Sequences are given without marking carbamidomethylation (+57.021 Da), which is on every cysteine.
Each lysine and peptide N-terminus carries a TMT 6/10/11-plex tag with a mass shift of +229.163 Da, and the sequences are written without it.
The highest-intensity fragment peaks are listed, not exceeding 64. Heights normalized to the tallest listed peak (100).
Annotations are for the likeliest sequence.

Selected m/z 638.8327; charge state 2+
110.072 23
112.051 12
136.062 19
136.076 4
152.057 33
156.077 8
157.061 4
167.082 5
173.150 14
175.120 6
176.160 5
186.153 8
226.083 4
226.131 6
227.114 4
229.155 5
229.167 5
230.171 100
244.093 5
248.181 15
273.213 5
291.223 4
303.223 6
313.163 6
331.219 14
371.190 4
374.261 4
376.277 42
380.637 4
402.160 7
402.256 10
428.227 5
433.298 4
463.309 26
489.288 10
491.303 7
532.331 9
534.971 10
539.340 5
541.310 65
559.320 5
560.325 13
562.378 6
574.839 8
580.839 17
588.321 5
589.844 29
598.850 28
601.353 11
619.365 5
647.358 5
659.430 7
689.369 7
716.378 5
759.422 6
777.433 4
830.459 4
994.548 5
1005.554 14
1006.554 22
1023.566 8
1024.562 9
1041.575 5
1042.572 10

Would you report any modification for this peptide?
Yes - phosphorylation on S6.

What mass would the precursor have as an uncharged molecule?
1275.651 Da, calculated as (m/z − 1.00728) × 2.

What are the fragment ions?
230.171: whole tag, 303.223: a1+, 331.219: b1+, 374.261: a2+, 376.277: y1+, 402.256: b2+, 463.309: y2+, 489.288: b3+, 532.331: y3-H3PO4+, 560.325: b4+, 589.844: precursor-H3PO4++, 619.365: y4-H3PO4+, 647.358: b5+, 716.378: b6-H3PO4+, 777.433: y6-H3PO4+

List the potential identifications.
TASASS(ph)SK [probable, 95%]

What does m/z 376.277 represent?
It is y1+ at m/z 376.277: the last residue (K), charge 1+.

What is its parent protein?
Hyccin 2 (Hycc2, Q8C729), residues 448 to 455.

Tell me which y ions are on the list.
y1 and y2.